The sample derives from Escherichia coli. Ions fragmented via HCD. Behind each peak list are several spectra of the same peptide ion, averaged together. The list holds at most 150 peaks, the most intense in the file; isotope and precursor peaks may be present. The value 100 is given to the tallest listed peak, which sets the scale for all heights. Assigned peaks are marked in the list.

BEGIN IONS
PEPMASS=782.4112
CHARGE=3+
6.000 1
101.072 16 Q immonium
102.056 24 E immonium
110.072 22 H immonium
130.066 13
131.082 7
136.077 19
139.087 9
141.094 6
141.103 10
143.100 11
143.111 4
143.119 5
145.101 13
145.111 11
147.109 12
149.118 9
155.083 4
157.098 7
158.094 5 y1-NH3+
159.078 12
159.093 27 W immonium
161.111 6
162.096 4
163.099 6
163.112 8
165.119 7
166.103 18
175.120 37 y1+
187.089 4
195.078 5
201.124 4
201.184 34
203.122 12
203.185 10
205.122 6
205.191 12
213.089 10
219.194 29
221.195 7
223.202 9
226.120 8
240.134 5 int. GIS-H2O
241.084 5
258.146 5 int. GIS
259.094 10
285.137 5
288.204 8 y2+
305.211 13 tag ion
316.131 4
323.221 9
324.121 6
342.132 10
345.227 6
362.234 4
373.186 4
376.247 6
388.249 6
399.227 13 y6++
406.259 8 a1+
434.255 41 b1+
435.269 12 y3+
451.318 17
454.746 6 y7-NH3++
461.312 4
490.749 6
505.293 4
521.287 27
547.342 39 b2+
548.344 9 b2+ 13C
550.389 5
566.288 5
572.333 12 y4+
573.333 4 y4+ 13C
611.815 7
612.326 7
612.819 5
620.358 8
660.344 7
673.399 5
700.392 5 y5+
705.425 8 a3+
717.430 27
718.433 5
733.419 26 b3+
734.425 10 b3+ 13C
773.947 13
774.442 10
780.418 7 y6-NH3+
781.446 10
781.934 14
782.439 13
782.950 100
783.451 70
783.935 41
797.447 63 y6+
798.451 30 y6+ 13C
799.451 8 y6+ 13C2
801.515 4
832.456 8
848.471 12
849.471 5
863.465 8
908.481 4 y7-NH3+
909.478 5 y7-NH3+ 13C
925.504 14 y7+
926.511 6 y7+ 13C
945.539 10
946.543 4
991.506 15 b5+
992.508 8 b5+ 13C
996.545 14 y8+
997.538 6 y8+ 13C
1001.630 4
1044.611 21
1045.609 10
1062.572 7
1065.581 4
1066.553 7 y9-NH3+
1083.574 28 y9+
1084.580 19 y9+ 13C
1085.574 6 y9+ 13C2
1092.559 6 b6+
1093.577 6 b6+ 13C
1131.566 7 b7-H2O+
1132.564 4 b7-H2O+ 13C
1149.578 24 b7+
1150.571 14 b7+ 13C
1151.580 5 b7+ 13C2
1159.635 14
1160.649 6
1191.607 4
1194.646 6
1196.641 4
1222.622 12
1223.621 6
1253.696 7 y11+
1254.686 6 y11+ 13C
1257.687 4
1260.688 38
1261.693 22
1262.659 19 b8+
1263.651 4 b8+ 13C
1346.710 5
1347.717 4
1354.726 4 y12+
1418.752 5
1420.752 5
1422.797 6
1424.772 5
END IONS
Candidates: {"(itraq8)-ELWEETGISAQPQHFIR": "high, 99%"}
Mods: an iTRAQ 8-plex tag on the N-terminus | Molecular formula: C99[13C]7H161N28[15N]O31 | Explained intensity: 39% | Protein: Phosphatase NudJ (nudJ, P0AEI6) | Organism: Escherichia coli | Order taken from the database: none